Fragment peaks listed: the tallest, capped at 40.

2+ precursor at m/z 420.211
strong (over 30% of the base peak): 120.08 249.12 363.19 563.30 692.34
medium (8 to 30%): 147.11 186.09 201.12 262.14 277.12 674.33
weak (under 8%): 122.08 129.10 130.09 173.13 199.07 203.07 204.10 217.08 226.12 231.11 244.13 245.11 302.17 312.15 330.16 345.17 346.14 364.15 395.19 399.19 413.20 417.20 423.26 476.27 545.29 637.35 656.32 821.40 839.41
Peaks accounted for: 147.11 [y(1)], 262.14 [y(2)], 363.19 [y(3)], 476.27 [y(4)], 563.30 [y(5)], 692.34 [y(6)], 277.12 [b(2)], 364.15 [b(3)], 129.10 [y(1)-H2O], 130.09 [y(1)-NH3], 244.13 [y(2)-H2O], 245.11 [y(2)-NH3], 345.17 [y(3)-H2O], 545.29 [y(5)-H2O], 674.33 [y(6)-H2O], 346.14 [b(3)-H2O], 249.12 [a(2)], 839.41 [precursor], 173.13 [int SL-CO], 199.07 [int ES-H2O], 201.12 [int SL], 217.08 [int ES], 302.17 [int SLT], 312.15 [int ESL-H2O], 330.16 [int ESL], 417.20 [int SLTD], 120.08 [imm(F)]
Assignment: FESLTDK (confident, 99%)
Modifications: none; Chemical formula: C37H58N8O14; Theoretical neutral mass: 838.4072 Da; Cleavages seen: 6 of 6; Observed mass: 838.407 Da

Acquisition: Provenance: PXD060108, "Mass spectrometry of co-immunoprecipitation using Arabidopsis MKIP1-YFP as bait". The biological material was derived from Arabidopsis thaliana. Sample details: strain: Col-0; extract: anti-YFP co-immunoprecipitate. Enzymatic digestion was performed using trypsin. The experiment used Q Exactive as its mass spectrometer. Note that fragments of known charge are reported as if singly charged.